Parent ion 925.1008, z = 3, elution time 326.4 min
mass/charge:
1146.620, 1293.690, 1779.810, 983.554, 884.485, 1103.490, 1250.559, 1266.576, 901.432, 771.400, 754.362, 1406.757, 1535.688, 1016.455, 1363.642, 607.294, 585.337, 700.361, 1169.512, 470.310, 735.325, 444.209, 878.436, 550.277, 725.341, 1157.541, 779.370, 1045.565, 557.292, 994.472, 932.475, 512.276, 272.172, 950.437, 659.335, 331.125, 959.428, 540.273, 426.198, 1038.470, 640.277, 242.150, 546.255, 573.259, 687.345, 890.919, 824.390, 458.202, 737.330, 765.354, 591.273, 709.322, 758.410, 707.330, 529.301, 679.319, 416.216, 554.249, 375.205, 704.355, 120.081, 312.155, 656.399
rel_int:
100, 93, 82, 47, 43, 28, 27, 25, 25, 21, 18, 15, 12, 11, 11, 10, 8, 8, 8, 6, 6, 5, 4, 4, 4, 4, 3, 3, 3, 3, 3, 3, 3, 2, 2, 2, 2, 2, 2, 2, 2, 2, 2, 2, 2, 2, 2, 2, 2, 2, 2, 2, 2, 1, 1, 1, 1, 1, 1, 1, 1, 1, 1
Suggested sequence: LQSGGQQASHPFGDIFSDFFGGGFGGR
Probability correct: 99%
Other candidates: n/a
PTMs: none | Chemical formula: C125H173N35O38 | Monoisotopic mass: 2772.2681 Da | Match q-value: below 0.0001 | Protein match: DnaJ protein, putative (BN1205_076080, B6KB69) | Protein's organism: Toxoplasma gondii | Measured neutral mass: 2772.281 Da | Order not shown by the fragments: L1-Q2, S3-H10, P11-F12, G13-D14, G22-R27
What each peak is: 550.277 -> y6+; 607.294 -> y7+; 754.362 -> y8+; 901.432 -> y9+; 1016.455 -> y10+; 1103.490 -> y11+; 1250.559 -> y12+; 1363.642 -> y13+; 1535.688 -> y15+; 1779.810 -> y17+; 1266.576 -> y25++; 242.150 -> b2+; 994.472 -> b10+; 737.330 -> y8-NH3+; 312.155 -> b3-NH3+; 426.198 -> b5-NH3+; 120.081 -> Imm-F
Probably mixed in: LSENLFYVLADDVVPR (2+, m/z 925.49): 272.172 -> y2+; 444.209 -> b4+; 470.310 -> y4+; 557.292 -> b5+; 585.337 -> y5+; 700.361 -> y6+; 771.400 -> y7+; 884.485 -> y8+; 983.554 -> y9+; 1146.620 -> y10+; 1293.690 -> y11+

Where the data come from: The study covers Homo sapiens and Toxoplasma gondii RH. The study tests whether the transcription factors AP2XII-1 and AP2XI-2 repress merozoite genes in Toxoplasma tachyzoites. Human fibroblasts were infected with an RH strain in which both factors carry auxin-inducible degrons. The cells were treated with indole-3-acetic acid for 24, 32 or 48 h or mock-treated, and whole-proteome changes were measured in three biological replicates per condition. The sample: strain: RH AP2XII-1 mAID / AP2XI-2 mAID; material: infected human foreskin fibroblast cells; genotype: AP2XII-1 and AP2XI-2 conditional double knockdown (auxin-inducible degron); treatment: indole-3-acetic acid (AP2 depletion); time: 48 h; medium: DMEM with 10% fetal bovine serum. Digest: trypsin. Instrument of acquisition: Q Exactive HF.